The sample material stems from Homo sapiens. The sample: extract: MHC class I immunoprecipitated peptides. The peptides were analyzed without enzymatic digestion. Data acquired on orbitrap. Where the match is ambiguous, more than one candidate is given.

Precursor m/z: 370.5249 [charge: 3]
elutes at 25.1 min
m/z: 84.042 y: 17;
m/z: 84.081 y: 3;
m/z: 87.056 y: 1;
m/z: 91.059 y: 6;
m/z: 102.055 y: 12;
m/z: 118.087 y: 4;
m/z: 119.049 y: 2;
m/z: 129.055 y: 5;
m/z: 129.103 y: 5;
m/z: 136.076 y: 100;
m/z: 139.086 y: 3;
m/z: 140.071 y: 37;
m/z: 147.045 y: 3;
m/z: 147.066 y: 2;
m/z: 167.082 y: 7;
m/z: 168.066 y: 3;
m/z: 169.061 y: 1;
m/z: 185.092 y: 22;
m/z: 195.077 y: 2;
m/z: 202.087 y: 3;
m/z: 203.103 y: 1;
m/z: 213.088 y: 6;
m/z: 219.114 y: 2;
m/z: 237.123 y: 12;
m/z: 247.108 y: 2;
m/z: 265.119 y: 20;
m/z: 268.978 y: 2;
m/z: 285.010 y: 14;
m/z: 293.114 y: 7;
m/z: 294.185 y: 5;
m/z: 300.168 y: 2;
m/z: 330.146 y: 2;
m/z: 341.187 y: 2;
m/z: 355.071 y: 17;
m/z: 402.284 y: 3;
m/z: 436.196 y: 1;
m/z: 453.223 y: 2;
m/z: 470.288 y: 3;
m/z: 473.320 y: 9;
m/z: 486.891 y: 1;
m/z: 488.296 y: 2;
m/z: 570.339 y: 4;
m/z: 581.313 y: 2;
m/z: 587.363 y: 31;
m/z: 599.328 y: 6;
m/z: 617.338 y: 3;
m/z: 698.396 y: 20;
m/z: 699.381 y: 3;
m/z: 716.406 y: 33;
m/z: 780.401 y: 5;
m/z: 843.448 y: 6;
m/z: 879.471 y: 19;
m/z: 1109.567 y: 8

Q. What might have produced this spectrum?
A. ETYENARKV
Estimated probability: 0.99

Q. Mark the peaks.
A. immonium K-NH3 84.081, immonium N 87.056, a1 102.055, y1 118.087, immonium Y 136.076, a2 203.103, b2-H2O 213.088, int TY-CO 237.123, int TY-H2O 247.108, int TY 265.119, int YE 293.114, y5^2+ 294.185, y3 402.284, y4 473.320, y5-NH3 570.339, y5 587.363, y6-H2O 698.396, y6-NH3 699.381, y6 716.406, y7 879.471, p 1109.567

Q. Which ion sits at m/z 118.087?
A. The peak at m/z 118.087 is assigned to y1, which represents the last residue (V), charge 1+.

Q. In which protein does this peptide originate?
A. Pre-mRNA-processing factor 6 (PRPF6, O94906), residues 444 to 452.

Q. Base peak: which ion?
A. m/z 136.076: immonium Y, the immonium ion of tyrosine.

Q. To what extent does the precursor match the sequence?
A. Calc. m/z 370.5244, error +1.4 ppm.